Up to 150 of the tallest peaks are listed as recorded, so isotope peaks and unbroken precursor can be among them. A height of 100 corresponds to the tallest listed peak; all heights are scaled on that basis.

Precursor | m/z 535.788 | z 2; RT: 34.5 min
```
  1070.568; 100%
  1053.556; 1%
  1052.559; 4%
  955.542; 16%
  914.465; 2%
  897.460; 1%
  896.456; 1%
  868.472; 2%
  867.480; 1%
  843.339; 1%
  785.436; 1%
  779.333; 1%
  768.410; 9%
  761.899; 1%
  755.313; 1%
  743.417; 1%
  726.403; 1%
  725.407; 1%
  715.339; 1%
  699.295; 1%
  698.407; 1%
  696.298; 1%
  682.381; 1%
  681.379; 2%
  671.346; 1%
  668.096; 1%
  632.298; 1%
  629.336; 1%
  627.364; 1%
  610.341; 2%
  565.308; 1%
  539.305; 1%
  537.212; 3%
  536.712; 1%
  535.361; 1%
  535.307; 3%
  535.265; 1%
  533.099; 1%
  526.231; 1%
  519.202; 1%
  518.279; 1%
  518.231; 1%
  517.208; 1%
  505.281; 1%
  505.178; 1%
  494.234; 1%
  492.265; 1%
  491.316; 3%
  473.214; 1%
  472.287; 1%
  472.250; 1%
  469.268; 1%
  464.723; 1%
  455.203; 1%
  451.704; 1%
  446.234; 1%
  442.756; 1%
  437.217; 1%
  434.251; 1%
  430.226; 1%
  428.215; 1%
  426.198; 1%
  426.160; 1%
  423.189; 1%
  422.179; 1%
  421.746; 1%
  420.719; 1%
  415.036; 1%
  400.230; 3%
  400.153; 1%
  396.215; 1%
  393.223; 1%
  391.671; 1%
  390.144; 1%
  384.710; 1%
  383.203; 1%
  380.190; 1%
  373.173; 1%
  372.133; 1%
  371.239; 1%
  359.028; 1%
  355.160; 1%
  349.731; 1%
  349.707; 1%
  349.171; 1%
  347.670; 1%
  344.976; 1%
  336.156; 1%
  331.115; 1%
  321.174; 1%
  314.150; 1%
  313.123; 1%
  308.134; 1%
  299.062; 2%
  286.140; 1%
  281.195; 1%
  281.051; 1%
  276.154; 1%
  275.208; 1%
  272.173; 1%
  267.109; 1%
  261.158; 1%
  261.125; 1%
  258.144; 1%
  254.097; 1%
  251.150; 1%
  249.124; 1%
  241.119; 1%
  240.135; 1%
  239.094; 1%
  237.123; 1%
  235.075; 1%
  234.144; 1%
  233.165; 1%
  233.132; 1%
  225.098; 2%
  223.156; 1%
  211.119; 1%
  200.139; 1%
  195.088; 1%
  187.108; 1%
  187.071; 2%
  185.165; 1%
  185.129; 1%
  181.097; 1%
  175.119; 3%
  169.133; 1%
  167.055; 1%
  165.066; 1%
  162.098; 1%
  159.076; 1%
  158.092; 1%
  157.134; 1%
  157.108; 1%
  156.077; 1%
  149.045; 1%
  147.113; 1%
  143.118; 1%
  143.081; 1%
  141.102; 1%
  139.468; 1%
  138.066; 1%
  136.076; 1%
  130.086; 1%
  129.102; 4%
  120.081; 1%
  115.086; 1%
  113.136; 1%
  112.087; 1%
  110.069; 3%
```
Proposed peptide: DAVSAARPGAR, confident, 98%
PTMs: none; Monoisotopic mass: 1069.5629 Da; Share of listed intensity explained: 65%; Backbone bonds with an ion: 7 of 10; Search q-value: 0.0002; Measured neutral mass: 1069.561 Da; Peptide ends: one end was not made by the enzyme
Annotated peaks: imm R-NH3 = 112.087; y1-H2O = 157.108; y1-NH3 = 158.092; a2 = 159.076; y1 = 175.119; b2 = 187.071; a3 = 258.144; b3 = 286.140; y7^2 = 349.707; b4-H2O = 355.160; b4 = 373.173; y4-NH3 = 383.203; y8^2 = 393.223; y4 = 400.230; b5-H2O = 426.198; y9^2 = 442.756; y10-H2O^2 = 469.268; y5-NH3 = 539.305; y6-NH3 = 610.341; y6 = 627.364; b7 = 671.346; y7-NH3 = 681.379; y7-NH3+i = 682.381; y7 = 698.407; y8 = 785.436; y9-NH3 = 867.480; b10 = 896.456; b10+i = 897.460; y10 = 955.542; precursor = 1070.568

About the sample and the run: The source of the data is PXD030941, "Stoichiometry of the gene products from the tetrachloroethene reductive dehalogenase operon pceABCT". enzyme=trypsin. Source instrument: Orbitrap Exploris 480.